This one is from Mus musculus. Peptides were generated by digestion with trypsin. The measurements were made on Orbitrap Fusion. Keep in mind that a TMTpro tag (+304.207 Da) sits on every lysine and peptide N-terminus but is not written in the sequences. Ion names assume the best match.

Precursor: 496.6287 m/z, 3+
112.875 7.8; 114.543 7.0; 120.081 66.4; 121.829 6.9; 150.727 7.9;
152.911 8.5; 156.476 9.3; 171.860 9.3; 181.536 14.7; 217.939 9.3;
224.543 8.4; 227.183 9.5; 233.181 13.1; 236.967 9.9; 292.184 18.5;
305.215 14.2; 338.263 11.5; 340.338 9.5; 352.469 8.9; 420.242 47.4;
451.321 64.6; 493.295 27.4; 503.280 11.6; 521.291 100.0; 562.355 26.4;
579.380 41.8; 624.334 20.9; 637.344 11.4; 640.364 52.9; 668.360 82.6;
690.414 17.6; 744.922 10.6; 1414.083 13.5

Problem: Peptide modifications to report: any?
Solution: Nope.

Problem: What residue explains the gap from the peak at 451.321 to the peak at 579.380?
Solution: That is a gap of 128.059, so it matches glutamine (Q) (residue mass 128.059).

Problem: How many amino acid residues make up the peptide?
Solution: Residue count: 7.

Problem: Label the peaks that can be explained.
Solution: 451.321 (y1 +K), 579.380 (y2 +Q), 420.242 (b1 +D), 521.291 (b2 +T), 668.360 (b3 +F), 562.355 (y2-NH3), 690.414 (y3-NH3), 503.280 (b2-H2O), 493.295 (a2), 640.364 (a3), 120.081 (immonium F), 305.215 (cleaved tag)

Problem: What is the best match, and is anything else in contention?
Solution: DTFLQQK (95%)

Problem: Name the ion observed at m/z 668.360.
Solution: The peak at m/z 668.360 is the ion b3, which here means the first 3 residues (DTF), charge 1+.

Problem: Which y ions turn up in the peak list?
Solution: y1 and y2.

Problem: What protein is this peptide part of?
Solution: WASH complex subunit 4 (Washc4, Q3UMB9), residues 388 to 394.

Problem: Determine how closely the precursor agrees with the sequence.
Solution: With a calculated m/z of 496.6286, the error comes to +0.1 ppm.